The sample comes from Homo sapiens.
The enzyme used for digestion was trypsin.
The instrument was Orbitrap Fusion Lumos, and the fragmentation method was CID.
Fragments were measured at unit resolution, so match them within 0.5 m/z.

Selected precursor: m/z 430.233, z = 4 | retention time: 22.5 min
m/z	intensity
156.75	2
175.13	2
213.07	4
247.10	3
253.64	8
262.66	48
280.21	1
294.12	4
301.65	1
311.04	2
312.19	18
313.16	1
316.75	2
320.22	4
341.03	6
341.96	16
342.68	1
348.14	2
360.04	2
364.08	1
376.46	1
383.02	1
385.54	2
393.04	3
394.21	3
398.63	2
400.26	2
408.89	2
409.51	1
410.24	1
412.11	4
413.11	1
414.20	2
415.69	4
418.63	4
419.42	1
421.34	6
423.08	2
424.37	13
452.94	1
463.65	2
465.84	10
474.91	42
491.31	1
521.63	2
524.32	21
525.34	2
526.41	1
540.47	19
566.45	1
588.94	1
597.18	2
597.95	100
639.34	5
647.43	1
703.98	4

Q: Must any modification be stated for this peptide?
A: Affirmative: a TMT 6/10/11-plex tag on the N-terminus and a TMT 6/10/11-plex tag on K1.

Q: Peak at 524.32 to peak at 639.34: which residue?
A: A difference of 115.02 is observed; it matches aspartate (D), residue mass 115.03.

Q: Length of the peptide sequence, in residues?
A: Peptide length = 10 residues.

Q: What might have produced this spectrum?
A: [+229.1629]-K[+229.1629]PYTMDPDHR (secure)

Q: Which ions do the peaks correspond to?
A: 175.13 y1; 262.66 y4²⁺; 312.19 y2; 320.22 y5²⁺; 424.37 b3²⁺; 465.84 b4-H2O²⁺; 474.91 b4²⁺; 524.32 y4; 525.34 y4 13C; 540.47 b5²⁺; 597.95 b6²⁺; 639.34 y5; 703.98 b8²⁺